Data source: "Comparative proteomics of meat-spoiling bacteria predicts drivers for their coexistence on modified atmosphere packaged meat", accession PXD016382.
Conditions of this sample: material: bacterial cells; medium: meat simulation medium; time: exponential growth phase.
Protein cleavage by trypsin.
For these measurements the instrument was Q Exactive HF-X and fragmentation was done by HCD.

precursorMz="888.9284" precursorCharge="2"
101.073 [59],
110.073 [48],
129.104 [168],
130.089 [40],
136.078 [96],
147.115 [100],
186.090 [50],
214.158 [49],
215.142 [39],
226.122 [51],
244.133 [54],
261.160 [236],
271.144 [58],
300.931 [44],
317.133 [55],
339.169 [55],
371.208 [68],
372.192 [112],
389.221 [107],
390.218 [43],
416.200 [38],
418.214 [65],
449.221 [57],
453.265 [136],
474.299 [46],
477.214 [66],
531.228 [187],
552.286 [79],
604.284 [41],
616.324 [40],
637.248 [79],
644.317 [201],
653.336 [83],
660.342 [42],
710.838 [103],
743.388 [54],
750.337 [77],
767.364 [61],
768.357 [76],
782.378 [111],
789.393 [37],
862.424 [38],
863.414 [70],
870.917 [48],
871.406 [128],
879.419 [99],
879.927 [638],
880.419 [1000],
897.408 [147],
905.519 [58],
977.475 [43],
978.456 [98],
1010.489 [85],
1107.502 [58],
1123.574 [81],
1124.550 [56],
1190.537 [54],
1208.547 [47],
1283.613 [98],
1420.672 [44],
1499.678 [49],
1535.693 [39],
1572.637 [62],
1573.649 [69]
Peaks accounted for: {"y1": 147.115, "y2": 261.160, "y3": 389.221, "y4": 552.286, "y5": 653.336, "y6": 782.378, "y7": 897.408, "y8": 1010.489, "y9": 1123.574, "y10": 1283.613, "y11": 1420.672, "y11++": 710.838, "y12": 1535.693, "y12++": 768.357, "b6": 767.364, "y1-H2O": 129.104, "y1-NH3": 130.089, "y2-NH3": 244.133, "y3-H2O": 371.208, "y3-NH3": 372.192, "b3-H2O": 339.169, "b4-NH3": 477.214, "b5-NH3": 637.248, "b6-NH3": 750.337, "b7-H2O": 862.424, "b7-NH3": 863.414, "b8-H2O": 977.475, "b8-NH3": 978.456, "b9-NH3": 1107.502, "b10-NH3": 1208.547, "b10-H2O++": 604.284, "b12-NH3": 1499.678, "a1": 101.073, "a2": 214.158, "prec-H2O++": 879.927, "prec-NH3++": 880.419, "imm. H": 110.073, "imm. Y": 136.078}
Best candidate: QLDHC[Carbamidomethyl]LLDETYQNK - almost certain
Modified residues: carbamidomethylation on C5
Chemical formula: C75H117N21O27S
Calculated mass: 1775.8148 Da
Precursor error: +15.4 ppm
Backbone bonds with an ion: 12 of 13
Species: Brochothrix thermosphacta